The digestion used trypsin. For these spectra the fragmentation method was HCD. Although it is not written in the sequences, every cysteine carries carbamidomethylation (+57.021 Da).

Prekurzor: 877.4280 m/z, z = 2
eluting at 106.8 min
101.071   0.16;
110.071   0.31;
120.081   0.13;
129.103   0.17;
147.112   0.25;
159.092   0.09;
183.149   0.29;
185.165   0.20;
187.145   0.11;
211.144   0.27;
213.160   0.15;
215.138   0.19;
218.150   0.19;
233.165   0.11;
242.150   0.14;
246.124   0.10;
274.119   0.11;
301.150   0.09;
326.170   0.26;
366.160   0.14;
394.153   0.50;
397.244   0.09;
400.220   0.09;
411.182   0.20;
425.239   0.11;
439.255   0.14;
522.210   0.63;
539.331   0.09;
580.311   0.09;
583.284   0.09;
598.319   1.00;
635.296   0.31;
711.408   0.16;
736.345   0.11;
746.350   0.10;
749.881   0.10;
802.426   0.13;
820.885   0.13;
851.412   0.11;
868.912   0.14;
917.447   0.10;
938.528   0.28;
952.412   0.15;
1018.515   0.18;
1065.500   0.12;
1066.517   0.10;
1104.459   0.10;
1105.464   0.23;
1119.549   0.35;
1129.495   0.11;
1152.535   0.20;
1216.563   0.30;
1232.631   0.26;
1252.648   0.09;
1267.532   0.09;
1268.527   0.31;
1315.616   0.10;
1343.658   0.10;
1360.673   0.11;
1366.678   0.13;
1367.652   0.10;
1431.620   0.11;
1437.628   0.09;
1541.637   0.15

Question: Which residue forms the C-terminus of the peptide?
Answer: The residue is lysine (K).

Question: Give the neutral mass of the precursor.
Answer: 1752.841 Da. Working: subtract the proton mass 1.00728 from the m/z, then multiply by 2.

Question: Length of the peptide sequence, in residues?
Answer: 15 residues.

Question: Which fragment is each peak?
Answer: 147.112 -> y1, 851.412 -> y7, 1129.495 -> y9, 1216.563 -> y10, 1315.616 -> y11, 820.885 -> y14(2+), 211.144 -> b2, 439.255 -> b4, 129.103 -> y1-18, 1152.535 -> y10-64, 183.149 -> a2, 868.912 -> p-17(2+)

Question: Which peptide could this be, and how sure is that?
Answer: IPLDVSDYTLDDM[Oxidation]IK, 99%

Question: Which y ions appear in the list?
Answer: y1, y7, y9, y10, y11 and y14.